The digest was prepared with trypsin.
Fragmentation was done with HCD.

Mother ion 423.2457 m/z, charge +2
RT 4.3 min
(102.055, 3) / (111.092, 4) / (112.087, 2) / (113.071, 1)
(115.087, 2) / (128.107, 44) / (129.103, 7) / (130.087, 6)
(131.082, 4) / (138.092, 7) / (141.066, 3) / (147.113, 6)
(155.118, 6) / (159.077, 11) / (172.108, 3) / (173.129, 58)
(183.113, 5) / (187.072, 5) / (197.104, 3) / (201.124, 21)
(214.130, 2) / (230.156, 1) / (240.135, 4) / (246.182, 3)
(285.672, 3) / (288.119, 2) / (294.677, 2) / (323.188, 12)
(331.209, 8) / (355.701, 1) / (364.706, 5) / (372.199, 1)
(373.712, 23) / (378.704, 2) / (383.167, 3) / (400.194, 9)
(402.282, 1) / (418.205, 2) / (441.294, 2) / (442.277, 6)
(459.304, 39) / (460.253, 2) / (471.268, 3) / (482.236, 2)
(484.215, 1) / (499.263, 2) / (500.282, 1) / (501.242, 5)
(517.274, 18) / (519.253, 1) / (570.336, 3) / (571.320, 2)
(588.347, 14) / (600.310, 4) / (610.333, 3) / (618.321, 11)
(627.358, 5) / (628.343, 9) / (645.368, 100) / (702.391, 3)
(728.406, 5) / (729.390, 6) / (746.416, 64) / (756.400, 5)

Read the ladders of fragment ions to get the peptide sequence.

The precursor has m/z 423.2457 and charge 2+, which gives a neutral mass of 844.477 Da.

y-ion series, C-terminus onward, starting at 19.018 (water plus a proton):
y1 147.113: +128.095 = K
y2 246.182: +99.069 = V
y3 402.282: +156.100 = R
y4 459.304: +57.022 = G
y5 588.347: +129.043 = E
y6 645.368: +57.021 = G
y7 746.416: +101.048 = T
Beyond the last y ion, up to the whole peptide (MH+): 99.07 = V

b series, N-terminal residue first, counted from a proton (1.007):
b2 201.124: +200.117 = a gap that may be L/I + S, or T + V (this step gives no order)
b? 600.310: +399.186 = an unassigned stretch
Final b -> MH+ less water: 227.16 = a gap that may be K + V (this step gives no order)

Answer: the peptide is VTGEGRVK, with calculated mass 844.477 Da.

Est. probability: 99%
Annotated peaks: y1 147.113, y2 246.182, y3 402.282, y4 459.304, y4²⁺ 230.156, y5 588.347, y5²⁺ 294.677, y6 645.368, y6²⁺ 323.188, y7 746.416, y7²⁺ 373.712, b2 201.124, b6 600.310, y1-H2O 129.103, y1-NH3 130.087, y4-H2O 441.294, y4-NH3 442.277, y5-H2O 570.336, y5-NH3 571.320, y5-H2O²⁺ 285.672, y6-H2O 627.358, y6-NH3 628.343, y7-H2O 728.406, y7-NH3 729.390, y7-H2O²⁺ 364.706, b2-H2O 183.113, b3-H2O 240.135, a2 173.129, internal-TG-CO 131.082, internal-TG-H2O 141.066, internal-TG 159.077, internal-GE 187.072, internal-GR 214.130, internal-TGE 288.119, internal-GEGR 400.194, E immonium 102.055, R-NH3 immonium 112.087